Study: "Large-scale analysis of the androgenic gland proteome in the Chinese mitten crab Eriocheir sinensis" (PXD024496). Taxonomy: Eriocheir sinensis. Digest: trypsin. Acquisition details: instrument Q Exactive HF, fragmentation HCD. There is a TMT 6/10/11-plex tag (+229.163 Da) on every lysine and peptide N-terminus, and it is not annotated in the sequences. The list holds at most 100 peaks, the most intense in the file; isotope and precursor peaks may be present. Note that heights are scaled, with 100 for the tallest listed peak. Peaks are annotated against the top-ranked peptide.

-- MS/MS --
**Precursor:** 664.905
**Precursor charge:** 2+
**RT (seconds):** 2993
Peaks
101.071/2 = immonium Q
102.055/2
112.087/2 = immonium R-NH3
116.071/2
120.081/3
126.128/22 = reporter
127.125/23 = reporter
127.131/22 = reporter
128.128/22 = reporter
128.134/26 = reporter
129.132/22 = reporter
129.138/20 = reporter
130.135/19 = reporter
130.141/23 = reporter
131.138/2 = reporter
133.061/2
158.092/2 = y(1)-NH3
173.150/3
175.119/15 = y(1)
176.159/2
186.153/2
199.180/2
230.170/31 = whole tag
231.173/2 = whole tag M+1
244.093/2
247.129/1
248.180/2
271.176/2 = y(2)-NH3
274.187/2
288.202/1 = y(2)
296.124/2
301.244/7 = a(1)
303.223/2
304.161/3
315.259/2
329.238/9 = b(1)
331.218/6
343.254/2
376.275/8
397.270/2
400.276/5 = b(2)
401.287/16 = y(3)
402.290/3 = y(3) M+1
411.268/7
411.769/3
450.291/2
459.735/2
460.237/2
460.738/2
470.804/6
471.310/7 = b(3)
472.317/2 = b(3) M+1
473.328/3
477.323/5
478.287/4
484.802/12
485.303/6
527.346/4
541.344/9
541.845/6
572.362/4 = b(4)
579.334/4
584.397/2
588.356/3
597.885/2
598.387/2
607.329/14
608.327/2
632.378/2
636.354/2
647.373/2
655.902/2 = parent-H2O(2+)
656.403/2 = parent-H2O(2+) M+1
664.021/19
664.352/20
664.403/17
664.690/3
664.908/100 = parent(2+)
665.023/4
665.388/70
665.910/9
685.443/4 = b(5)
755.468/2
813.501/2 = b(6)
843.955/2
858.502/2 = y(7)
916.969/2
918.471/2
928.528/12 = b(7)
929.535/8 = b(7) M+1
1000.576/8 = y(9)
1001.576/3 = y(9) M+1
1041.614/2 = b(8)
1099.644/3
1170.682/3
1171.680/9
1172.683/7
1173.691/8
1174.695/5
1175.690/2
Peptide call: VAATLQDIIR
Match probability: 99%
Backbone bonds with an ion: 9 of 9; Protein match: Glycogen phosphorylase, muscle form (PYGM, P00489); Protein positions: 301-310; Residues the ladder does not order: none